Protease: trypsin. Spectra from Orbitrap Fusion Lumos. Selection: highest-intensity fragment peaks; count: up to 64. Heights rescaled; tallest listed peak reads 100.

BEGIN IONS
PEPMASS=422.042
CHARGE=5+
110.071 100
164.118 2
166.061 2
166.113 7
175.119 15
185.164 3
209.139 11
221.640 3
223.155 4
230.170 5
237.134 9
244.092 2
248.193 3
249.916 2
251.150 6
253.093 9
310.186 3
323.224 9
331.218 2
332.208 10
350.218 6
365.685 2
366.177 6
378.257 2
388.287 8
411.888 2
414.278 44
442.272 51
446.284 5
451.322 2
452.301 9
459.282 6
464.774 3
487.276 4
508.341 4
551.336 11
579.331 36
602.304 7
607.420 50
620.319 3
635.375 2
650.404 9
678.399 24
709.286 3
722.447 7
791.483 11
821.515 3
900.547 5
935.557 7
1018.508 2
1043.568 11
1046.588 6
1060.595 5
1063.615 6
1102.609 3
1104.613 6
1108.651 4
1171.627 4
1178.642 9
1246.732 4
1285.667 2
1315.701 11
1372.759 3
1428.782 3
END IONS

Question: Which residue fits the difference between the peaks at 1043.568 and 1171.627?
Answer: The residue matching the gap of 128.059 is glutamine (Q), residue mass 128.059.

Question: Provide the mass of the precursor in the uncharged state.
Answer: Applying (m/z − 1.00728) × 5 yields 2105.174 Da.

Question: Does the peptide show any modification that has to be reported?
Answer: Yes, the peptide has a TMTpro tag on the N-terminus and a TMTpro tag on K11.

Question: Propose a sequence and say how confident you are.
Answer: (+304.21)-HHVLHDQNVDK(+304.21)R
How sure: 99%
Lower-ranked matches: n/a

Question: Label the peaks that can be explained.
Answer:
ion	m/z
immonium H	110.071
y1	175.119
HV-CO internal	209.139
b1^2+	221.640
LH-CO internal	223.155
HV internal	237.134
DQ internal	244.092
LH internal	251.150
HD internal	253.093
b5^3+	310.186
HVL internal	350.218
LHD internal	366.177
a1	414.278
b1	442.272
y5-H2O^2+	459.282
b5^2+	464.774
HVLH internal	487.276
a2	551.336
b2	579.331
y2	607.420
a3	650.404
b3	678.399
y3	722.447
b4	791.483
y4	821.515
y5	935.557
b6	1043.568
y6-NH3	1046.588
y6	1063.615
b7	1171.627
y7	1178.642
b8	1285.667
y8	1315.701
y9	1428.782

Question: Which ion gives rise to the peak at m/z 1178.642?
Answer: The peak at m/z 1178.642 comes from y7, that is, the last 7 residues (DQNVDKR), charge 1+.

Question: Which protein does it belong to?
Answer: 2-oxoglutarate dehydrogenase complex component E1 (Ogdh, Q60597), residues 687 to 698.

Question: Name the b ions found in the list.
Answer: b1, b2, b3, b4, b5, b6, b7 and b8.

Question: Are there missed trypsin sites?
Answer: The sequence shows 1: after K11.